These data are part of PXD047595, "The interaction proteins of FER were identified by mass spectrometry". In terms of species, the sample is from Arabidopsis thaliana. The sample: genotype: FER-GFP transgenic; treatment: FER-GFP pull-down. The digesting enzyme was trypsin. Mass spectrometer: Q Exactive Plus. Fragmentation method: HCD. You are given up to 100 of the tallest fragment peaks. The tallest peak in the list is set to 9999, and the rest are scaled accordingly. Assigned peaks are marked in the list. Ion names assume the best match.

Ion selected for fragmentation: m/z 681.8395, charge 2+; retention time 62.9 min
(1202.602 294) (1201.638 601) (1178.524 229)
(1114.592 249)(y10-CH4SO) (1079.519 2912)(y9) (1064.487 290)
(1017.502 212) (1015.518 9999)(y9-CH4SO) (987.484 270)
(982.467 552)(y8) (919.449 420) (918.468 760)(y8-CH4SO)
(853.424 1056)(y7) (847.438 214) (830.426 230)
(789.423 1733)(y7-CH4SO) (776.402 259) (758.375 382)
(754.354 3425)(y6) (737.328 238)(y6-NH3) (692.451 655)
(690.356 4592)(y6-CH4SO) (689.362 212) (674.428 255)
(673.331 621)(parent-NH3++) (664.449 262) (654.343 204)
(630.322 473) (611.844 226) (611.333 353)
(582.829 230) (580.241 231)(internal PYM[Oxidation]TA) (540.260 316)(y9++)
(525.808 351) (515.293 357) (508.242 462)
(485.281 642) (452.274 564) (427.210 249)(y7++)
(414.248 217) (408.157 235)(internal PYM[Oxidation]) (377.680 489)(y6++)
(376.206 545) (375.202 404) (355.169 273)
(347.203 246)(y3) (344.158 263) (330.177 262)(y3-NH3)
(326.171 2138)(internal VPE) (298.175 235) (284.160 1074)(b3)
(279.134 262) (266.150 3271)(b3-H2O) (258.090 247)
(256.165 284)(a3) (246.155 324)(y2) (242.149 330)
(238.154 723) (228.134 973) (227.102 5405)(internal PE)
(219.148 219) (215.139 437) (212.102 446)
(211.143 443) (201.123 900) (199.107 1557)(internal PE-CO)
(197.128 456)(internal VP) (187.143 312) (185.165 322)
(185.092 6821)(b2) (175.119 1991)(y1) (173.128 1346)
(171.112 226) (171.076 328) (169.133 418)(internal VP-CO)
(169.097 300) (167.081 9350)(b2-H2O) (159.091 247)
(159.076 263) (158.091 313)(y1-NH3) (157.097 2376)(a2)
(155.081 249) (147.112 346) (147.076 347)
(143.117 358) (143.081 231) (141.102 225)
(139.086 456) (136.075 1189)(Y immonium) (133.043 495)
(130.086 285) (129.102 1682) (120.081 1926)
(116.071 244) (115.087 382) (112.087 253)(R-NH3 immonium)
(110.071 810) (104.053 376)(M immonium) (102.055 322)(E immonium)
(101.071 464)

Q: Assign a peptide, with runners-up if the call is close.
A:
1) PSVPEVPYM[Oxidation]TAR, probability 99%

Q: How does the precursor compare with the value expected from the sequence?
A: Referenced to the computed m/z of 681.8397, the error is -0.4 ppm.

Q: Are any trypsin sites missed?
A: No site was missed.